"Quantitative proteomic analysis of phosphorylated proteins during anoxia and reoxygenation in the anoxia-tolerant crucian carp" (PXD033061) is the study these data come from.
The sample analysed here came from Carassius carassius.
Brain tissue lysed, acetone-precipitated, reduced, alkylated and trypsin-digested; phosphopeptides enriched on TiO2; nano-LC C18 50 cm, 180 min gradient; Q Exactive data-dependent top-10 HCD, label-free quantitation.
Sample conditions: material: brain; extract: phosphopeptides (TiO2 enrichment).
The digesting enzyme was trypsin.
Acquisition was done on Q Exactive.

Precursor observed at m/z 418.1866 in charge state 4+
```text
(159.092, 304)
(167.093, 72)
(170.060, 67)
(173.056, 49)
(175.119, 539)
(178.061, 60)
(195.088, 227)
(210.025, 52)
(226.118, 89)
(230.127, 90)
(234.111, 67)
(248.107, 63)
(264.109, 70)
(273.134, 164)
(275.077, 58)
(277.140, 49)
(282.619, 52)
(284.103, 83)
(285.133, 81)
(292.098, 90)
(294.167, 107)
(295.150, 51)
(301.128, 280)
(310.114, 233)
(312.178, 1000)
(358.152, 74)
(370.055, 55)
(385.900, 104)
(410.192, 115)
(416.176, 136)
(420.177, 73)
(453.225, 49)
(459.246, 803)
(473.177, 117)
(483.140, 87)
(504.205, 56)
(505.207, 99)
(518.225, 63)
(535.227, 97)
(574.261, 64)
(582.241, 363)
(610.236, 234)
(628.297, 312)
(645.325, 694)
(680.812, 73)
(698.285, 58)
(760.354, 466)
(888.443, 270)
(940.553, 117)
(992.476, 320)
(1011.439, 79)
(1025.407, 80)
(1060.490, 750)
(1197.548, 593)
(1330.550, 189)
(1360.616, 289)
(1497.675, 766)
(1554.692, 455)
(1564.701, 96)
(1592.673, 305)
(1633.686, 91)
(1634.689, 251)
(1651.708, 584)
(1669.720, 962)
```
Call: DGHYHGDKDWFHR
How sure: 0.99
Mods: none
Molecular formula: C75H96N24O21
Monoisotopic mass: 1668.7182 Da
Share of listed intensity explained: 74%
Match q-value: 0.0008
From protein: Transgelin-3 (LOC113094238, A0A6P6P4Q6)
Position in protein: 141-153
Termini: one end was not made by the enzyme
Order not fixed by the main ion series: G6-D7
Fragment annotation: 175.119 = y1; 312.178 = y2; 459.246 = y3; 230.127 = y3^2; 645.325 = y4; 760.354 = y5; 888.443 = y6; 1060.490 = y8; 1197.548 = y9; 1360.616 = y10; 680.812 = y10^2; 1497.675 = y11; 1554.692 = y12; 173.056 = b2; 310.114 = b3; 473.177 = b4; 610.236 = b5; 1025.407 = b9; 294.167 = y2-H2O; 295.150 = y2-NH3; 628.297 = y4-NH3; 504.205 = b9-H2O^2; 582.241 = a5; 1669.720 = precursor; 167.093 = int GH-CO; 195.088 = int GH; 273.134 = int HY-CO; 285.133 = int FH; 301.128 = int HY; 358.152 = int GHY; 416.176 = int GDKD; 159.092 = imm. W